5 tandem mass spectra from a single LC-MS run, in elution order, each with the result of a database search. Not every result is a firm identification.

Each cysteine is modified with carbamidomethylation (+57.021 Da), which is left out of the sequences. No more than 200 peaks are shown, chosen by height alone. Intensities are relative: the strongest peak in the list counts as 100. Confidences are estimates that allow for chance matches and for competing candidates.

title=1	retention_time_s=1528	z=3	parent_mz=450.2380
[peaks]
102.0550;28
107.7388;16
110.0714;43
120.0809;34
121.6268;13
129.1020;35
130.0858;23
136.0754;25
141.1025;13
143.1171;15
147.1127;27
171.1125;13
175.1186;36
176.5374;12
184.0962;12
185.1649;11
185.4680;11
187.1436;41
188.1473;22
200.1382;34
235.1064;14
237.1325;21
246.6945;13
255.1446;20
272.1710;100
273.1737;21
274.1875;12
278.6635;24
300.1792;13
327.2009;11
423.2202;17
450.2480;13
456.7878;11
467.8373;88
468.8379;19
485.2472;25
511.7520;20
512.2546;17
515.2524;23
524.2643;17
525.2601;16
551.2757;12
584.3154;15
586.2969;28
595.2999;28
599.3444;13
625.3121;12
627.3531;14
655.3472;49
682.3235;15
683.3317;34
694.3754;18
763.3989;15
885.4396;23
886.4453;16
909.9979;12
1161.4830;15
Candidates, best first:
#1 NLVHGLEANEPR	secure
Mods: none
Monoisotopic mass: 1347.6895 Da
Mass error: +2.0 ppm
Taxon: Aspergillus brasiliensis
Peaks accounted for: 272.1710 y(2), 110.0714 H immonium, 175.1186 y(1), 200.1382 a(2), 102.0550 E immonium, 586.2969 y(5), 885.4396 y(8), 515.2524 y(4), 273.1737 y(2)+i, 511.7520 y(9)^2, 255.1446 y(2)-17, 512.2546 y(9)^2+i, 886.4453 y(8)+i, 763.3989 b(7), 327.2009 b(3)
Looks chimeric with: VNRDVAVATFEK, charge 3, m/z 450.25; its peaks: 147.1127 y(1), 423.2202 y(3), 485.2472 b(4), 584.3154 b(5), 655.3472 b(6), 694.3754 y(6)

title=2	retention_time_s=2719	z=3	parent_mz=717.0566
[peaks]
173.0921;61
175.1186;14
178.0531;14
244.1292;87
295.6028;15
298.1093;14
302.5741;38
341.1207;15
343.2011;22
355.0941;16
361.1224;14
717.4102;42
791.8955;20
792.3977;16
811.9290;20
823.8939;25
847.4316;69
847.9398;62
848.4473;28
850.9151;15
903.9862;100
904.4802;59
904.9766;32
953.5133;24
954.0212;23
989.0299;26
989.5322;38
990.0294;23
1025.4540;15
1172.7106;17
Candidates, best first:
#1 TAAVLALTEVRSEDKAEFAK	probable
Mods: none
Monoisotopic mass: 2148.1426 Da
Mass error: +2.5 ppm
Taxon: Aspergillus brasiliensis
Peaks accounted for: 903.9862 y(16)^2, 244.1292 b(3), 847.4316 y(15)^2, 847.9398 y(15)^2+i, 173.0921 b(2), 904.4802 y(16)^2+i, 989.5322 y(18)^2+i, 904.9766 y(16)^2+2i, 848.4473 y(15)^2+2i, 989.0299 y(18)^2, 953.5133 y(17)^2, 954.0212 y(17)^2+i, 990.0294 y(18)^2+2i, 343.2011 b(4), 811.9290 y(14)^2

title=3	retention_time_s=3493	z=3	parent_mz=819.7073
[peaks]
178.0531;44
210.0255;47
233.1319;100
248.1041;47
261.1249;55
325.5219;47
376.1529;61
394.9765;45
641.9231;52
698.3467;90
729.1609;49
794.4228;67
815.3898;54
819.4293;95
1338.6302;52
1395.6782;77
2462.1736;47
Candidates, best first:
#1 M[Oxidation]LDAYAM[Oxidation]SFGSGSIEAFKESQR	uncertain
Peaks accounted for: 233.1319 a(2), 698.3467 y(13)^2, 1395.6782 y(13), 794.4228 y(6), 376.1529 b(3), 261.1249 b(2), 815.3898 y(15)^2

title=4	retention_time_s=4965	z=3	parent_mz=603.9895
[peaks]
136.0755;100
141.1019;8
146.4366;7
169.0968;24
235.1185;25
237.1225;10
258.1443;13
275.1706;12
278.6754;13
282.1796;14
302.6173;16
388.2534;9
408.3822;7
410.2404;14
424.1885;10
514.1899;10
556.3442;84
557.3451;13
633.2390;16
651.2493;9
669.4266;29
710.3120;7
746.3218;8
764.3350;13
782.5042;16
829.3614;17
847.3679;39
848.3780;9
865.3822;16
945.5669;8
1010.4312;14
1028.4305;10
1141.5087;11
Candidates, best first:
#1 HPWDDITYLLPALQK	secure
Mods: none
Monoisotopic mass: 1808.9461 Da
Mass error: +0.3 ppm
Taxon: Aspergillus brasiliensis
Peaks accounted for: 136.0755 Y immonium, 556.3442 y(5), 847.3679 b(7)-18, 669.4266 y(6), 235.1185 b(2), 169.0968 internal PA, 865.3822 b(7), 633.2390 b(5)-18, 782.5042 y(7), 410.2404 internal PALQ, 282.1796 internal LPA, 1010.4312 b(8)-18, 278.6754 y(5)^2, 258.1443 y(2)-17, 557.3451 y(5)+i, 764.3350 b(6), 275.1706 y(2), 1028.4305 b(8), 424.1885 b(7)-18^2, 514.1899 internal PWDD, 651.2493 b(5), 848.3780 b(7)-18+i, 388.2534 y(3), 945.5669 y(8), 141.1019 internal PA-28, 746.3218 b(6)-18

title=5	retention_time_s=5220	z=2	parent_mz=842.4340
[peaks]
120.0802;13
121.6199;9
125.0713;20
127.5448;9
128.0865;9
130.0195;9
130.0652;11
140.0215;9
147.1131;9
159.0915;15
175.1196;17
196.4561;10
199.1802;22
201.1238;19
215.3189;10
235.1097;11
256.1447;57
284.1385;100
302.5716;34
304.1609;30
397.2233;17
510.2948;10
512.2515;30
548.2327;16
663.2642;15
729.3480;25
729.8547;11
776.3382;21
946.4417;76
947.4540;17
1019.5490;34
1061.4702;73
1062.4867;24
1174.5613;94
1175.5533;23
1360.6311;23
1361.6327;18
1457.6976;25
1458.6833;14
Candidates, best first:
#1 LLPWLDGLLDEDER	secure
Mods: none
Monoisotopic mass: 1682.8516 Da
Mass error: +1.1 ppm
Taxon: Aspergillus brasiliensis
Peaks accounted for: 284.1385 internal PW, 1174.5613 y(10), 946.4417 y(8), 1061.4702 y(9), 256.1447 internal PW-28, 304.1609 y(2), 512.2515 internal PWLD, 1457.6976 y(12), 729.3480 y(12)^2, 1360.6311 y(11), 199.1802 a(2), 776.3382 y(6), 1361.6327 y(11)+i, 397.2233 internal LPW, 175.1196 y(1), 548.2327 y(4), 663.2642 y(5), 159.0915 W immonium, 729.8547 y(12)^2+i

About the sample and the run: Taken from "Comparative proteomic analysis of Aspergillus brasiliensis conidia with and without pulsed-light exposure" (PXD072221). The biological source of the sample is Aspergillus brasiliensis CBS 101740. Digestion: trypsin. For these measurements the instrument was Q Exactive HF.